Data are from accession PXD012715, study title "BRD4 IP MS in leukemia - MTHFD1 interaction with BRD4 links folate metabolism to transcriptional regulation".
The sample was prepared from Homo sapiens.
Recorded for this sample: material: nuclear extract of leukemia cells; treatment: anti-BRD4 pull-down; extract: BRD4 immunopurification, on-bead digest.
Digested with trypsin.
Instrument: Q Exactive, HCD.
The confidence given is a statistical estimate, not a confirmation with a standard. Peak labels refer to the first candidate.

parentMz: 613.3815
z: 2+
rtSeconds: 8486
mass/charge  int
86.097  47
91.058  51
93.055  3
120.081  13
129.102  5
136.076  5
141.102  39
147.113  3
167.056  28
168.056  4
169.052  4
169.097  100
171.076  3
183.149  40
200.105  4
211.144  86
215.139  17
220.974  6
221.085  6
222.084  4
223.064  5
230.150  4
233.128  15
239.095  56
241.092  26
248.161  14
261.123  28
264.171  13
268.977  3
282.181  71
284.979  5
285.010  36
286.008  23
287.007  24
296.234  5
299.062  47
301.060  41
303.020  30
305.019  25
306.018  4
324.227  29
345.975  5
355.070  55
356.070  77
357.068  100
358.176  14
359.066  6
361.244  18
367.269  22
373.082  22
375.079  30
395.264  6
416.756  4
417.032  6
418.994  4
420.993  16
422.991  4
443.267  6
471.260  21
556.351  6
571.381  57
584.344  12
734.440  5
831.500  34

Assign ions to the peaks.
86.10	imm L/I
129.10	y(1)-H2O
136.08	imm Y
141.10	a(2)
147.11	y(1)
169.10	b(2)
230.15	y(2)-H2O
248.16	y(2)
264.17	b(3)-H2O
282.18	b(3)
324.23	PLI internal
358.18	PYP internal
361.24	y(3)
367.27	a(4)
395.26	b(4)
471.26	IPYP internal
571.38	y(5)
584.34	PLIPY internal
734.44	y(6)
831.50	y(7)

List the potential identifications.
APLIPYPLITK [confident]